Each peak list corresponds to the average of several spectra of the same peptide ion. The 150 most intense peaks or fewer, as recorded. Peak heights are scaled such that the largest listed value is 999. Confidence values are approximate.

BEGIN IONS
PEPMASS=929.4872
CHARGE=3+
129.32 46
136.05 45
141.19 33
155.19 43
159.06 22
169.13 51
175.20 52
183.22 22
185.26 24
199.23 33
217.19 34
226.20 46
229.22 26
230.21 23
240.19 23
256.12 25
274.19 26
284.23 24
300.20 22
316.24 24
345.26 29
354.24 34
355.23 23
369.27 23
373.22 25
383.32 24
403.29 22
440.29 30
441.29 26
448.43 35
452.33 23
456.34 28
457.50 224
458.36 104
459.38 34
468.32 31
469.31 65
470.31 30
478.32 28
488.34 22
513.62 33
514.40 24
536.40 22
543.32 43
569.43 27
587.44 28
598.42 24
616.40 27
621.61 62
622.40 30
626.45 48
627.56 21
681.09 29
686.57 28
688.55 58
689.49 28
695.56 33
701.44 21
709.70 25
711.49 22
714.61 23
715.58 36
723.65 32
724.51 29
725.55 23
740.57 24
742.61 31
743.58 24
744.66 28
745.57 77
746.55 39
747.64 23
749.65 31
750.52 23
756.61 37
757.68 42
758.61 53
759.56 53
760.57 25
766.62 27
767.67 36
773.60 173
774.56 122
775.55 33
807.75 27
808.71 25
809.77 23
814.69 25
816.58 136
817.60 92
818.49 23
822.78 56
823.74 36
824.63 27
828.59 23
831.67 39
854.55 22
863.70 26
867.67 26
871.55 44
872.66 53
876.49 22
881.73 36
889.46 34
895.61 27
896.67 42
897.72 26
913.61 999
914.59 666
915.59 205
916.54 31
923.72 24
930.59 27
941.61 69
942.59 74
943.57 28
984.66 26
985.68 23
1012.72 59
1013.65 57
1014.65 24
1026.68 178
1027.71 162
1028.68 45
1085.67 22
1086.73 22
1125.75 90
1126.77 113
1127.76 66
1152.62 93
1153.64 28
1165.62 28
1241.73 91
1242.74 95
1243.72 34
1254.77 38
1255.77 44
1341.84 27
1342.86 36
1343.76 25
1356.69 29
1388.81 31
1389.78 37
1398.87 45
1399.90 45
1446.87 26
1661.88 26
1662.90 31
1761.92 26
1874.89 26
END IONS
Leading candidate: LLRENFPAANDFGSEVIPGATEIGLR (0.99)
Modifications: none
Calculated monoisotopic mass: 2785.4399 Da
Bond coverage: 18 of 25
Annotated peaks:
y1	175.20
a2	199.23
b3	383.32
y9^2+	457.50
y4	458.36
y4 isotope	459.38
y5-18	569.43
y5	587.44
b5	626.45
b5 isotope	627.56
y6	688.55
y6 isotope	689.49
y7	759.56
y7 isotope	760.57
b6 or y15^2+	773.60
y8	816.58
y8 isotope	817.60
y9-18	895.61
y9	913.61
y9 isotope	914.59
b8	941.61
b9	1012.72
y10	1026.68
y11	1125.75
b10	1126.77
b10 isotope	1127.76
b11	1241.73
y12	1254.77
y13	1341.84
b12	1388.81
y14	1398.87
y14 isotope	1399.90
b15	1661.88
b15 isotope	1662.90

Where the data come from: The specimen is from Zea mays. The data were collected using HCD fragmentation. MS2 resolution: low (0.5 m/z tolerance).